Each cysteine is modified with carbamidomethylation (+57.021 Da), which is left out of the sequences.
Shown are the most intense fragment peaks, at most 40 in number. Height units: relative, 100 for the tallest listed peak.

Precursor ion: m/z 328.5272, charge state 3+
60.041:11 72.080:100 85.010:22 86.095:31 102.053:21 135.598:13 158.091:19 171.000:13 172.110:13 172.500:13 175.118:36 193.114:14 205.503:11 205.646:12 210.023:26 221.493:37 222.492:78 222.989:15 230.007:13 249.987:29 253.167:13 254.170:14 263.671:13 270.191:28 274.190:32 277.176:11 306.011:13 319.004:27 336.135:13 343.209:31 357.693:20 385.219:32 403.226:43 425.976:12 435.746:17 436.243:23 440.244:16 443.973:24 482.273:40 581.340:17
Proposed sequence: IRPDVEVR
Assignment confidence: 0.99
Also possible: -
Mods: none
Chemical formula: C42H74N14O13
Theoretical neutral mass: 982.5560 Da
Precursor mass error: +3.8 ppm
Intensity explained: 49%
Neutral mass: 982.560 Da
Termini: one end was not made by the enzyme
Order taken from the database: P3-D4
Identified fragments: imm(V) (72.080) | imm(L/I) (86.095) | imm(E) (102.053) | b2++ (135.598) | y1-NH3 (158.091) | y1 (175.118) | y3-H2O++ (193.114) | b2-NH3 (253.167) | b2 (270.191) | y2 (274.190) | y6++ (357.693) | y3-H2O (385.219) | y3 (403.226) | y7++ (435.746) | b4 (482.273) | b5 (581.340)

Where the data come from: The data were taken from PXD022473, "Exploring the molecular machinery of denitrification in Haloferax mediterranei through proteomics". The sample was prepared from Haloferax mediterranei ATCC 33500. enzyme=trypsin. The fragments were produced by CID.